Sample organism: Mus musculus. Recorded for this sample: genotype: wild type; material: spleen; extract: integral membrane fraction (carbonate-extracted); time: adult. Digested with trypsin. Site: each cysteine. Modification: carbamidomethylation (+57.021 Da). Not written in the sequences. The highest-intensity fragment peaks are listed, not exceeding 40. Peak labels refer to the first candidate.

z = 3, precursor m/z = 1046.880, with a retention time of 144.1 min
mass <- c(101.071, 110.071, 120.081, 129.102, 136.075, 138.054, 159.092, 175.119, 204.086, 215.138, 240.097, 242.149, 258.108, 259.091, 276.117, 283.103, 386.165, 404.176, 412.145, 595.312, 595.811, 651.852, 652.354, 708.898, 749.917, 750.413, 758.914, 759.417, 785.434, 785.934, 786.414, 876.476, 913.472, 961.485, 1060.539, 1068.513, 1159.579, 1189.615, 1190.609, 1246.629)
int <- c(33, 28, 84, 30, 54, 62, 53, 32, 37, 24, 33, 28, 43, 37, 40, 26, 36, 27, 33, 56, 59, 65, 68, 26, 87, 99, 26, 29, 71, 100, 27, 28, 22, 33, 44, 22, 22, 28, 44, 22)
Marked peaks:
y2: 276.12
y3: 404.18
y10: 1060.54
y11: 1159.58
b8: 961.49
b10: 1189.62
b10++: 595.31
b11++: 651.85
b13++: 758.91
y2-H2O: 258.11
y2-NH3: 259.09
y3-H2O: 386.17
b13-H2O++: 749.92
b13-NH3++: 750.41
b14-H2O++: 785.43
b14-NH3++: 785.93
TL internal: 215.14
QI internal: 242.15
immonium Q: 101.07
immonium Y: 136.08
b10++ isotope: 595.81
b11++ isotope: 652.35
b13++ isotope: 759.42
Candidates:
1. M(ox)TLETKQIVEILTAYASAVGIGTTQVQQE (probable, 90%)
Formula: C136H228N34O48S
Matched intensity: 64%
Bond coverage: 8 of 28
Protein: MICOS complex subunit Mic60 (Immt, Q8CAQ8)
Protein's organism: Mus musculus
Order not shown by the fragments: M1-I8, V9-E10, L12-T13, A14-A18, G20-V26, Q28-E29